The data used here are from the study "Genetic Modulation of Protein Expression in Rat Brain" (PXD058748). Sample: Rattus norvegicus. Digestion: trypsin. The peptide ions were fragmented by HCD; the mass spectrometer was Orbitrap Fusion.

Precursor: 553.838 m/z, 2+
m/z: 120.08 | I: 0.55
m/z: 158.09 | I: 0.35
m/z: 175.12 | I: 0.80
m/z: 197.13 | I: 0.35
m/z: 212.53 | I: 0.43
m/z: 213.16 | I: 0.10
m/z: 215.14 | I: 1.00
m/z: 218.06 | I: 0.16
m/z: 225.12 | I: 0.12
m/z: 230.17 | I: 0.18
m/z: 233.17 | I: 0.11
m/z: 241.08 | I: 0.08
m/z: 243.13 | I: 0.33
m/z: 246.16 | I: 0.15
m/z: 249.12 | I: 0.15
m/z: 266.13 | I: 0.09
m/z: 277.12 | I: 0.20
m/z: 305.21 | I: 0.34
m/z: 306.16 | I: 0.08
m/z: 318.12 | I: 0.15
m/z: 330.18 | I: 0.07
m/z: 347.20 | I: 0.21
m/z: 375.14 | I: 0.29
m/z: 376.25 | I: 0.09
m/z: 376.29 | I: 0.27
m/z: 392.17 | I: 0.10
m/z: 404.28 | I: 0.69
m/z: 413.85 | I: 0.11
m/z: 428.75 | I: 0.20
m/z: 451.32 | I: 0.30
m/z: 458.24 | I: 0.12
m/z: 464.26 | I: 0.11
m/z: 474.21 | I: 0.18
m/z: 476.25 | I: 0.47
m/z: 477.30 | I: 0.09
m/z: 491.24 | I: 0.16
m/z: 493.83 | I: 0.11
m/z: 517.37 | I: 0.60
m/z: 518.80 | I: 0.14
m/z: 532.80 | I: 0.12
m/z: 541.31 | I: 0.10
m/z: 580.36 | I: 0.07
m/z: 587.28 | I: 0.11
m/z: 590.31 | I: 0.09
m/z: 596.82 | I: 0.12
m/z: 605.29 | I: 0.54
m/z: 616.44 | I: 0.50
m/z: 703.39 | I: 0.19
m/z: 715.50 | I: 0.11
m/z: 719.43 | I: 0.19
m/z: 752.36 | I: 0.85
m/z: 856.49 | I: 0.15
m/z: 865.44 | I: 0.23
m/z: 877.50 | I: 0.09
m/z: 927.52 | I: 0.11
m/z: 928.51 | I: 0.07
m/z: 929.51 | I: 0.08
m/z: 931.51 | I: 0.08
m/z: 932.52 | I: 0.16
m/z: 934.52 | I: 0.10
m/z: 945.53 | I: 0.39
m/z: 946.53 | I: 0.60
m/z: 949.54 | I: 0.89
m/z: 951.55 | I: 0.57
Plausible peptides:
  (+304.21)-VIVVGC(+57.02)R [confident]
Mods: a TMTpro tag on the N-terminus and carbamidomethylation on C6
Chemical formula: C42[13C]7H88N12[15N]2O12S
Monoisotopic mass: 1105.6602 Da
Intensity explained: 29%
Bonds covered: 5 of 6
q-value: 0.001
Order not fixed by the main ion series: G5-C6
Fragment matches:
158.09 y1-NH3
175.12 y1
305.21 intact tag
318.12 y2-NH3
375.14 y3-NH3
376.29 a1
392.17 y3
404.28 b1
474.21 y4-NH3
491.24 y4
517.37 b2
590.31 y5
616.44 b3
703.39 y6
715.50 b4